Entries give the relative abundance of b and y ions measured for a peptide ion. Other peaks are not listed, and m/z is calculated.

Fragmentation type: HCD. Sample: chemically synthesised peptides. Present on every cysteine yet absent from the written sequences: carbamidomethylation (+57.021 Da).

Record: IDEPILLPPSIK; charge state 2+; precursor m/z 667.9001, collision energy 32
(147.1128 0.020) = y1+
(229.1183 0.230) = b2+
(347.2289 0.020) = y3+
(358.1609 0.060) = b3+
(444.2816 0.060) = y4+
(455.2137 0.060) = b4+
(489.3233 0.110) = y9++
(541.3344 1.000) = y5+
(568.2977 0.050) = b5+
(654.4185 0.230) = y6+
(681.3818 0.040) = b6+
(767.5026 0.260) = y7+
(880.5866 0.080) = y8+
(977.6394 0.190) = y9+
(1106.6820 0.020) = y10+
(1221.7089 0.030) = y11+

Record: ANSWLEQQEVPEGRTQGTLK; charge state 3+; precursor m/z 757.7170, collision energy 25
(147.1128 0.020) = y1+
(186.0873 0.250) = b2+
(273.1194 0.190) = b3+
(418.2660 0.010) = y4+
(430.7511 0.050) = y8++
(459.1987 0.090) = b4+
(543.7988 0.600) = y10++
(572.2827 0.080) = b5+
(593.3329 0.140) = y11++
(657.8542 0.130) = y12++
(701.3253 0.060) = b6+
(721.8835 0.270) = y13++
(785.9128 0.370) = y14++
(850.4341 0.970) = y15++
(860.4948 0.020) = y8+
(906.9761 1.000) = y16++
(957.4424 0.030) = b8+
(1000.0158 0.350) = y17++
(1006.4771 0.010) = b18++
(1043.5319 0.480) = y18++
(1086.4851 0.010) = b9+
(1086.5902 0.110) = y10+
(1185.5535 0.020) = b10+

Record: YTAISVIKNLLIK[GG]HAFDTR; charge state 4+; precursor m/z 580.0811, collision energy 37
(175.1190 0.070) = y1+
(265.1183 0.110) = b2+
(276.1666 1.000) = y2+
(336.1554 0.030) = b3+
(373.6826 0.060) = y6++
(391.1936 0.040) = y3+
(494.7516 0.070) = y7++
(523.9669 0.030) = y12+++
(538.2620 0.100) = y4+
(551.2936 0.060) = y8++
(561.6616 0.010) = y13+++
(607.8356 0.060) = y9++
(609.2991 0.260) = y5+
(623.6950 0.080) = y15+++
(661.3897 0.030) = y16+++
(664.3777 0.040) = y10++
(685.0687 0.050) = y17+++
(718.7513 0.020) = y18+++
(721.3992 0.150) = y11++
(746.3580 0.380) = y6+
(785.4467 0.210) = y12++
(841.9886 0.140) = y13++
(855.0091 0.010) = b14++
(890.5276 0.010) = b15++
(891.5229 0.040) = y14++
(935.0389 0.160) = y15++
(988.4959 0.230) = y7+
(991.5809 0.030) = y16++
(1101.5800 0.160) = y8+
(1214.6641 0.090) = y9+
(1327.7480 0.050) = y10+
(1441.7910 0.050) = y11+
(1569.8860 0.010) = y12+

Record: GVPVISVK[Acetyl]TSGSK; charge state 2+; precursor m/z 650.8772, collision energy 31
(147.1128 0.020) = y1+
(157.0972 0.040) = b2+
(234.1448 0.020) = y2+
(254.1499 0.090) = b3+
(291.1663 0.030) = y3+
(353.2183 0.050) = b4+
(378.1983 0.070) = y4+
(466.3024 0.030) = b5+
(474.7717 0.050) = y9++
(479.2460 0.120) = y5+
(553.3344 0.020) = b6+
(572.8323 0.750) = y11++
(649.3515 0.220) = y6+
(748.4199 0.160) = y7+
(835.4520 0.810) = y8+
(948.5360 1.000) = y9+
(1047.6045 0.180) = y10+
(1144.6572 0.160) = y11+

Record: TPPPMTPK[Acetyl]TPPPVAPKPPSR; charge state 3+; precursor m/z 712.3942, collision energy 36
(175.1190 0.090) = y1+
(199.1077 0.250) = b2+
(296.1605 0.090) = b3+
(341.2057 0.130) = y6++
(376.7243 0.050) = y7++
(446.7335 0.100) = b8++
(456.2565 0.650) = y4+
(474.7849 0.230) = y9++
(523.3113 0.770) = y10++
(524.2537 0.140) = b5+
(571.8376 0.360) = y11++
(625.3014 0.160) = b6+
(681.4042 0.780) = y6+
(752.4413 0.380) = y7+
(755.9407 0.030) = y14++
(851.5098 0.110) = y8+
(892.4597 0.160) = b8+
(948.5625 1.000) = y9+
(969.0375 0.240) = y18++
(993.5074 0.130) = b9+
(1045.6152 0.550) = y10+
(1142.6681 0.770) = y11+
(1243.7157 0.130) = y12+
(1510.8740 0.150) = y14+

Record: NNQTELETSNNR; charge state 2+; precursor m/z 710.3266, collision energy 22
(175.1190 0.067) = y1+
(229.0931 0.440) = b2+
(289.1619 0.120) = y2+
(357.1517 0.560) = b3+
(403.2048 0.200) = y3+
(458.1994 0.413) = b4+
(490.2368 0.493) = y4+
(587.2420 0.360) = b5+
(591.2845 0.947) = y5+
(596.2836 0.347) = y10++
(653.3051 0.213) = y11++
(700.3260 0.280) = b6+
(720.3271 1.000) = y6+
(829.3687 0.227) = b7+
(833.4112 0.960) = y7+
(930.4163 0.120) = b8+
(962.4537 0.626) = y8+
(1017.4484 0.013) = b9+
(1063.5015 1.000) = y9+
(1131.4912 0.027) = b10+
(1191.5601 0.293) = y10+

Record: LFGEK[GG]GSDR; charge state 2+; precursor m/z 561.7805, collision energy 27
(175.1190 0.060) = y1+
(261.1598 0.260) = b2+
(290.1459 0.010) = y2+
(318.1812 0.050) = b3+
(338.6723 0.040) = y5++
(377.1779 0.030) = y3+
(403.1936 0.050) = y6++
(431.7043 0.380) = y7++
(434.1994 0.230) = y4+
(447.2238 0.040) = b4+
(505.2385 0.640) = y8++
(676.3373 0.190) = y5+
(689.3617 0.050) = b5+
(805.3799 0.090) = y6+
(862.4013 1.000) = y7+
(948.4421 0.020) = b8+
(1009.4697 0.110) = y8+

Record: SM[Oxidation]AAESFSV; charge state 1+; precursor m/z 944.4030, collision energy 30
(205.1183 0.100) = y2+
(235.0747 0.600) = b2+
(306.1118 1.000) = b3+
(352.1867 0.060) = y3+
(377.1489 0.610) = b4+
(439.2187 0.050) = y4+
(506.1915 0.310) = b5+
(593.2236 0.260) = b6+
(740.2920 0.060) = b7+

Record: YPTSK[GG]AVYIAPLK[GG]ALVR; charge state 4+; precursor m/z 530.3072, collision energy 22
(175.1190 0.050) = y1+
(261.1234 0.040) = b2+
(274.1874 0.110) = y2+
(304.1993 0.010) = y7+++
(346.1741 0.050) = b5++
(350.7269 0.130) = y5++
(362.1711 0.010) = b3+
(365.5730 0.020) = y9+++
(381.6927 0.200) = b6++
(387.2714 0.160) = y3+
(419.9274 0.130) = y10+++
(431.2269 0.540) = b7++
(449.2031 0.020) = b4+
(452.9503 0.070) = y11+++
(455.7953 0.670) = y7++
(458.3085 0.400) = y4+
(491.3138 0.510) = y8++
(512.7585 0.250) = b8++
(547.8558 0.430) = y9++
(554.3068 0.120) = b13+++
(557.3419 0.010) = y13+++
(569.3006 0.170) = b9++
(577.9858 0.040) = b14+++
(586.3526 0.020) = y14+++
(604.8192 0.200) = b10++
(615.6805 0.020) = b15+++
(620.0352 0.120) = y15+++
(629.3875 1.000) = y10++
(652.3860 0.150) = y16+++
(653.3455 0.050) = b11++
(678.9218 0.180) = y11++
(691.3409 0.040) = b5+
(700.4464 0.060) = y5+
(709.8876 0.050) = b12++
(714.4403 0.060) = y12++
(762.3781 0.150) = b6+
(861.4465 0.160) = b7+
(866.4750 0.010) = b14++
(910.5833 0.160) = y7+
(981.6204 0.090) = y8+
(1024.5098 0.050) = b8+
(1208.6310 0.030) = b10+

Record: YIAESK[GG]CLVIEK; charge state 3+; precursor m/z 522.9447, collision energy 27
(147.1128 0.110) = y1+
(276.1554 0.110) = y2+
(277.1547 0.250) = b2+
(348.1918 0.040) = b3+
(381.2149 0.020) = y6++
(389.2395 0.170) = y3+
(477.2344 0.020) = b4+
(488.3079 0.120) = y4+
(502.2839 0.030) = y7++
(545.7999 0.270) = y8++
(610.3212 0.050) = y9++
(645.8397 1.000) = y10++
(646.3394 0.530) = b10++
(702.3818 0.140) = y11++
(761.4226 0.190) = y6+
(1003.5605 0.020) = y7+
(1079.5190 0.010) = b8+
(1090.5925 0.090) = y8+

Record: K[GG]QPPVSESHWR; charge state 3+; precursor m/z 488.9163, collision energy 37
(175.1190 0.480) = y1+
(249.6322 0.140) = y3++
(361.1983 0.190) = y2+
(371.2037 0.200) = b2+
(468.2565 0.100) = b3+
(498.2572 0.180) = y3+
(499.2462 0.370) = y8++
(547.7725 0.520) = y9++
(585.2892 0.250) = y4+
(714.3318 0.120) = y5+
(801.3638 1.000) = y6+
(900.4323 0.380) = y7+
(997.4850 0.510) = y8+

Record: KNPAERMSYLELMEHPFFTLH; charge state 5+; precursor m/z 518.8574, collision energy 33
(156.0768 1.000) = y1+
(269.1608 0.090) = y2+
(300.1572 0.010) = y7+++
(340.1979 0.020) = b3+
(348.6930 0.010) = b6++
(370.2085 0.050) = y3+
(381.2027 0.050) = y6++
(386.8515 0.020) = y9+++
(414.2133 0.020) = b7++
(449.7321 0.140) = y7++
(457.7293 0.210) = b8++
(505.2551 0.030) = y12+++
(514.2534 0.070) = y8++
(517.2769 0.080) = y4+
(539.2609 0.560) = b9++
(579.7737 0.220) = y9++
(595.8030 0.260) = b10++
(636.3157 0.190) = y10++
(660.3243 0.150) = b11++
(664.3453 0.040) = y5+
(700.8370 0.060) = y11++
(716.8663 0.020) = b12++
(761.3981 0.250) = y6+
(898.4570 0.030) = y7+
(914.4512 0.010) = b8+
(1027.4996 0.020) = y8+
(1077.5146 0.060) = b9+